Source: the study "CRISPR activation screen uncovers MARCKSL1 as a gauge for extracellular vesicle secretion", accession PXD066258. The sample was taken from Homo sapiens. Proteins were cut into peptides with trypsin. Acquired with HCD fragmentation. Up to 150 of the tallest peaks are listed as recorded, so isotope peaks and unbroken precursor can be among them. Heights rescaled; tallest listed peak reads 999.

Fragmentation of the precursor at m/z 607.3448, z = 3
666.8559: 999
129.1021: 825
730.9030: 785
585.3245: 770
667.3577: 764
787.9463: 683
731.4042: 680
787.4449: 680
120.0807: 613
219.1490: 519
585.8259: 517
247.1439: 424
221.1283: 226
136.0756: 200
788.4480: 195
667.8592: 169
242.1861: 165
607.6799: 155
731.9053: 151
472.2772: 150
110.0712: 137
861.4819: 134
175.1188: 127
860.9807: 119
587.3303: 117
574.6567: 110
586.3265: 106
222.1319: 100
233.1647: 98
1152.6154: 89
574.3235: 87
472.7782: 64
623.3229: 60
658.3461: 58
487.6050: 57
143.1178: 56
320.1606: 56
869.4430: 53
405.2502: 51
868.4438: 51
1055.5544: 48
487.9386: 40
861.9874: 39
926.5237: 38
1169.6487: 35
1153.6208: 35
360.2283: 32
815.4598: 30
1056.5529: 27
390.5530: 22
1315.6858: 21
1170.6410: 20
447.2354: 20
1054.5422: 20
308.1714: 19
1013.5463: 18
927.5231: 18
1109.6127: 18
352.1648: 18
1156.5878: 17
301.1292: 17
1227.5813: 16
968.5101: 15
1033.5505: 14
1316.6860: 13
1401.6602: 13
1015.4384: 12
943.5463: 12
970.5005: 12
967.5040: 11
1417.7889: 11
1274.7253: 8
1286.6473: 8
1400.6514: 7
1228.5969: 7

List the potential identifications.
1. VFLKYPESLRPAFPR [99%]

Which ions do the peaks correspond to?
immonium F = 120.0807, immonium Y = 136.0756, y1+ = 175.1188, a2+ = 219.1490, internal-LK = 242.1861, b2+ = 247.1439, b3+ = 360.2283, internal-LKY = 405.2502, y8++ = 472.2772, y8++ 13C = 472.7782, y12+++ = 487.6050, y12+++ 13C = 487.9386, y14+++ = 574.3235, y14+++ 13C = 574.6567, y10++ = 585.3245, y10++ 13C = 585.8259, y10++ 13C2 = 586.3265, y5+ = 587.3303, y11-NH3++ = 658.3461, y11++ = 666.8559, y11++ 13C = 667.3577, y11++ 13C2 = 667.8592, y12++ = 730.9030, y12++ 13C = 731.4042, y12++ 13C2 = 731.9053, y13++ = 787.4449, y13++ 13C = 787.9463, y13++ 13C2 = 788.4480, y14++ = 860.9807, y14++ 13C = 861.4819, y14++ 13C2 = 861.9874, y8-NH3+ = 926.5237, y8-NH3+ 13C = 927.5231, y8+ = 943.5463, y9-NH3+ = 1055.5544, y9-NH3+ 13C = 1056.5529, y10-NH3+ = 1152.6154, y10-NH3+ 13C = 1153.6208, y10+ = 1169.6487, y11-NH3+ = 1315.6858, y11-NH3+ 13C = 1316.6860